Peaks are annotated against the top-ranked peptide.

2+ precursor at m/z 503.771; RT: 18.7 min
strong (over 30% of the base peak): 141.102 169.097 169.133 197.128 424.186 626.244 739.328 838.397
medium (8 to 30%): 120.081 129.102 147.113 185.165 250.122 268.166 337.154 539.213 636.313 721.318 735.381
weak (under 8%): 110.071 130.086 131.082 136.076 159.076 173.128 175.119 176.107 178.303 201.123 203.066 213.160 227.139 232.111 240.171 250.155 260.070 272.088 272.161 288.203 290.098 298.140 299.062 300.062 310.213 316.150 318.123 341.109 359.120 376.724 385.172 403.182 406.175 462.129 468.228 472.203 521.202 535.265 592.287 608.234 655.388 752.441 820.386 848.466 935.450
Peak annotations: y1 (175.119) | y4 (535.265) | y5 (636.313) | y6 (735.381) | y7 (848.466) | b2 (159.076) | b3 (272.161) | y2-NH3 (318.123) | a2 (131.082)
Candidate peptides: {"SALVTTVC[Carbamidomethyl]R": "likely, 80%", "other": "unlikely, 20%"}

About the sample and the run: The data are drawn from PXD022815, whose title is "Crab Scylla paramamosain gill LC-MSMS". Origin (species): Scylla paramamosain. Protease used: trypsin. Setup: Orbitrap Fusion Lumos, HCD.